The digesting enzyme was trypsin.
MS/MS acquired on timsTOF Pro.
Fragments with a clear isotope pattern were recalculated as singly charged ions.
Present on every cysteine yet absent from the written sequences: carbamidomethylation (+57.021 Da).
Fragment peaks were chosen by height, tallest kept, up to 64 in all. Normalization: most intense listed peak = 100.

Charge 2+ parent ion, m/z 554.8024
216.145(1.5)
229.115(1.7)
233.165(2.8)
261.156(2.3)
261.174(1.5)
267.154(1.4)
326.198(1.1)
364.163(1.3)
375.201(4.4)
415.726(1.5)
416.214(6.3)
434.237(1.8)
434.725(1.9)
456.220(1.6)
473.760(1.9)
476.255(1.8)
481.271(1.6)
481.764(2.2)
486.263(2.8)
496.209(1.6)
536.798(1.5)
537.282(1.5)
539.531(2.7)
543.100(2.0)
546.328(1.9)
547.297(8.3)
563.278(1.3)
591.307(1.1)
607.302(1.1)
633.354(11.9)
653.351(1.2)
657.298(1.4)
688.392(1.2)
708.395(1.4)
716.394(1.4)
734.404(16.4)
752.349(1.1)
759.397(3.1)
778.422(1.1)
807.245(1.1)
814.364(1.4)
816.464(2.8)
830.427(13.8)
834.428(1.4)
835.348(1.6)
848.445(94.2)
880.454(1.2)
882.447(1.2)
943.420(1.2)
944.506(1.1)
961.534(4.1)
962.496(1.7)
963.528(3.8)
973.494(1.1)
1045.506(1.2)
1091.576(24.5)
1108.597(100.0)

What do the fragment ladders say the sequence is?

The precursor is at m/z 554.8024, its charge is 2+, and its neutral mass is 1107.590 Da.

y series, C-terminal residue first, counted from water plus a proton (19.018):
y? 546.328: +527.310 = an unassigned stretch
y? 633.354: +87.026 = S
y? 734.404: +101.050 = T
y? 848.445: +114.041 = N
y? 961.534: +113.089 = L/I
Remainder from the last y ion to MH+: 147.06 = F

b series, read from the N-terminus, starting from a proton (1.007):
b2 261.156: +260.149 = a gap that could be F + L/I
b3 375.201: +114.045 = N
b4 476.255: +101.054 = T
b5 563.278: +87.023 = S
b? 834.428: +271.150 = an unassigned stretch
b? 962.496: +128.068 = Q
What remains between the final b ion and the whole peptide (MH+, less water)? 128.09 = K

These singly charged ions give only part of the sequence: FLNTS<gap 271.150>QK. Read L as L or I.

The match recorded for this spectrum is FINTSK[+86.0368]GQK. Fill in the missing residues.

The gap of 271.150 is K[+86.0368]G, calculated 271.153.
Calculated mass 1107.592 Da; observed 1107.590 Da.

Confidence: 90%
Fragment ions: y4 = 546.328, y5 = 633.354, y6 = 734.404, y7 = 848.445, y8 = 961.534, y8^2 = 481.271, b2 = 261.156, b3 = 375.201, b4 = 476.255, b5 = 563.278, b7 = 834.428, b8 = 962.496, y6-H2O = 716.394, y7-H2O = 830.427, y7-H2O^2 = 415.726, y7-NH3^2 = 416.214, y8-NH3 = 944.506, b6-H2O = 759.397, a2 = 233.165, precursor = 1108.597